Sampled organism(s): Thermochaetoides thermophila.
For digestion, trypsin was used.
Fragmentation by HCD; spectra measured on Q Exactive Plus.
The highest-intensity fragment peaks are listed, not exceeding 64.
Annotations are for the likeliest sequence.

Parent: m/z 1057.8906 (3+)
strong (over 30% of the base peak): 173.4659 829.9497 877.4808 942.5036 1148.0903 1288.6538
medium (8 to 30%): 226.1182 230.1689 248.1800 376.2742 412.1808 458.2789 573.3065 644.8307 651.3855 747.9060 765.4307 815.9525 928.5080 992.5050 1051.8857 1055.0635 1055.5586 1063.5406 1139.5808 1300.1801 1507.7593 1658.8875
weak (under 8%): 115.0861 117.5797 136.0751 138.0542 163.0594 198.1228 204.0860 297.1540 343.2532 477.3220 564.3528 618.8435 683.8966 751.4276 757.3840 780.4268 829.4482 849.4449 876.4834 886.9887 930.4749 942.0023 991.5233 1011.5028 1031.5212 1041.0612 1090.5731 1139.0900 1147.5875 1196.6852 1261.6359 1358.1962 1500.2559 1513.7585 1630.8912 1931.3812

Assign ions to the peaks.
376.2742: y1
477.3220: y2
564.3528: y3
651.3855: y4
780.4268: y5
877.4808: y6
992.5050: y7
1063.5406: y8
1288.6538: y10
644.8307: y10++
1513.7585: y12
757.3840: y12++
1300.1801: y22++
343.2532: b1
458.2789: b2
573.3065: b3
1196.6852: b9
683.8966: b11++
765.4307: b12++
1658.8875: b13
829.9497: b13++
942.5036: b15++
1055.0635: b17++
1090.5731: b18++
1148.0903: b19++
618.8435: b10-NH3++
1139.0900: b19-H2O++
1139.5808: b19-NH3++
1630.8912: a13
1051.8857: parent-H2O+++
198.1228: internal PQ-CO
226.1182: internal PQ
297.1540: internal PQA
412.1808: internal PQAD
136.0751: imm. Y
230.1689: whole tag
1055.5586: b17++ isotope

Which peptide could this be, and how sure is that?
[+229.1629]-LDDSARPVLGLYEPQPQADPESSTK[+229.1629]
Est. probability: 99%

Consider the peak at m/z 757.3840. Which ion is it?
m/z 757.3840 corresponds to y12++, i.e. the last 12 residues (PQPQADPESSTK), charge 2+.

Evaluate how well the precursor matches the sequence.
The mass error is 0.0 ppm, as the calculated m/z is 1057.8906.

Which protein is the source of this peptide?
Ubiquitin-like modifier-activating enzyme ATG7 (CTHT_0052280, G0SDM2, Chaetomium thermophilum), residues 31 to 55.